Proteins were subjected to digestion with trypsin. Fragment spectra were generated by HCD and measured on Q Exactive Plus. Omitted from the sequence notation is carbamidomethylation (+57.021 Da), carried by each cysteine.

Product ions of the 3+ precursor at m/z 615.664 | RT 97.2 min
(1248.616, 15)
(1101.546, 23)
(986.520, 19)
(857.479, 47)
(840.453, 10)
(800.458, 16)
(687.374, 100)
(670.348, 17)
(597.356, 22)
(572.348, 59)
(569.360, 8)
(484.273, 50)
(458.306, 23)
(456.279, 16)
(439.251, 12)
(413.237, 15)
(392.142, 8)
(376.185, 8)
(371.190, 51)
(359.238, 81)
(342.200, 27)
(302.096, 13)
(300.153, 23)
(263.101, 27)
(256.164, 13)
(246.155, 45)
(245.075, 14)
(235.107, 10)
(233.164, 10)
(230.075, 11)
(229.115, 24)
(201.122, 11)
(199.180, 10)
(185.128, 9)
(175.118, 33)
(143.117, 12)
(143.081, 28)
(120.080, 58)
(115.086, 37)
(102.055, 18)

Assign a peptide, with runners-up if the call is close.
AALDLIFDEGLDNVIAR (99%)

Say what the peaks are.
102.055  E immonium
115.086  a2
120.080  F immonium
143.081  b2
175.118  y1
185.128  int AL
201.122  int LD-CO
229.115  int LD
230.075  int DN
235.107  int FD-CO
245.075  int DE
246.155  y2
256.164  b3
263.101  int FD
300.153  int ALD
302.096  int DEG
342.200  int LDL
359.238  y3
371.190  b4
376.185  int IFD
392.142  int FDE
413.237  int ALDL
456.279  a5
458.306  y4
484.273  b5
569.360  a6
572.348  y5
597.356  b6
670.348  y6-NH3
687.374  y6
800.458  y7
840.453  y8-NH3
857.479  y8
986.520  y9
1101.546  y10
1248.616  y11

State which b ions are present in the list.
b2, b3, b4, b5 and b6.

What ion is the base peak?
What appears at m/z 687.374 is y6, namely the last 6 residues (DNVIAR), charge 1+.

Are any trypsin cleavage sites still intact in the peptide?
No site was missed.